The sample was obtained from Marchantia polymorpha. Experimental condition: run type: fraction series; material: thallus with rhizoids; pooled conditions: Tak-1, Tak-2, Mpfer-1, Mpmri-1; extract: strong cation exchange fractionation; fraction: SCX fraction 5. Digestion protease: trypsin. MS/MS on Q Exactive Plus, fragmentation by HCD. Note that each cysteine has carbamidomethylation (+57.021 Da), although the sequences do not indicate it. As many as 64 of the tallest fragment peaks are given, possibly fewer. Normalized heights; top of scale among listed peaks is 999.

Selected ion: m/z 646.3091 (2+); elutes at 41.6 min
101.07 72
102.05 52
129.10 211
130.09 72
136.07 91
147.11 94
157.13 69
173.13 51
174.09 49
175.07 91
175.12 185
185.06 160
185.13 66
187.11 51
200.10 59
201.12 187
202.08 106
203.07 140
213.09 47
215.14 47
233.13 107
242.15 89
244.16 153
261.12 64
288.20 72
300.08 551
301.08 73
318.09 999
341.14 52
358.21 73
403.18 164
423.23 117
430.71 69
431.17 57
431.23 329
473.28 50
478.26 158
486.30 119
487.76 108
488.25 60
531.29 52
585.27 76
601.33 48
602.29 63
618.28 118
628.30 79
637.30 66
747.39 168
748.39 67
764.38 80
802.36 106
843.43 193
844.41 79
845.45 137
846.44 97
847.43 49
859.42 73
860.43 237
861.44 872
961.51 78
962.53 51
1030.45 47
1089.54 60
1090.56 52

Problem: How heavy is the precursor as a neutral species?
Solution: Result 1290.604 Da; calc: (m/z − 1.00728) × 2.

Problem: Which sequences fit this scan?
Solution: {"DSDIP[+15.9949]FDKNPK": 0.90}

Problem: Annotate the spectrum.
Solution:
y1-H2O	129.10
y1-NH3	130.09
y1	147.11
a2	175.07
b2-H2O	185.06
b2	203.07
int(P[+15.9949]F-CO)	233.13
y2	244.16
int(P[+15.9949]F)	261.12
b3-H2O	300.08
b3	318.09
y3	358.21
a4	403.18
b4	431.17
y7^2	431.23
y4	486.30
y8^2	487.76
y5	601.33
int(P[+15.9949]FDKN)	618.28
precursor-H2O^2	637.30
y6	748.39
y7-H2O	843.43
y7-NH3	844.41
y7	861.44
b9-H2O	1030.45
y9	1089.54